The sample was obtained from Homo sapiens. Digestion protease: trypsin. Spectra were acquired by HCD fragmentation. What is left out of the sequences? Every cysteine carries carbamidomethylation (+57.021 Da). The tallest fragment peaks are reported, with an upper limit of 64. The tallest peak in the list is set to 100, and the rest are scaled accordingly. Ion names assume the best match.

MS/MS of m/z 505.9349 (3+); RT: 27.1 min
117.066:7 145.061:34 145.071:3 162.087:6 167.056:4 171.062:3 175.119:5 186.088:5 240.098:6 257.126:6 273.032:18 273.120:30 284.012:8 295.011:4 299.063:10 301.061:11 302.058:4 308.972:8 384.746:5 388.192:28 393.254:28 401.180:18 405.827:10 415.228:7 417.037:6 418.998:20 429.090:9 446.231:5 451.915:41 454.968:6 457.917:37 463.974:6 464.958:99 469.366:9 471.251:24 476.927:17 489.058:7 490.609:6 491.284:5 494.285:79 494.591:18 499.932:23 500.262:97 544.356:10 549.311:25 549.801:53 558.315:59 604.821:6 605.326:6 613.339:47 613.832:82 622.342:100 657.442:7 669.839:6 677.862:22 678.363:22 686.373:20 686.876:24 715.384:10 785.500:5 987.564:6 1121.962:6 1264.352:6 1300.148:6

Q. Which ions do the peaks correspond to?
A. 622.342 y10++, 500.262 prec-NH3+++, 613.832 y10-NH3++, 494.285 y8++, 558.315 y9++, 549.801 y9-NH3++, 613.339 y10-H2O++, 457.917 y11+++, 145.061 b2, 273.120 b3, 393.254 y6++, 549.311 y9-H2O++, 686.876 y11++ isotope, 499.932 prec-H2O+++, 678.363 y11-NH3++ isotope, 677.862 y11-NH3++, 686.373 y11++, 401.180 b4, 476.927 y12+++, 544.356 y4, 117.066 a2, 657.442 y5, 415.228 y10+++, 987.564 y8, 257.126 internal-QQ, 785.500 y6, 175.119 y1, 186.088 internal-GQ

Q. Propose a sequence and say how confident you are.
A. SGQQQSDQIQKLR
Certainty: 99%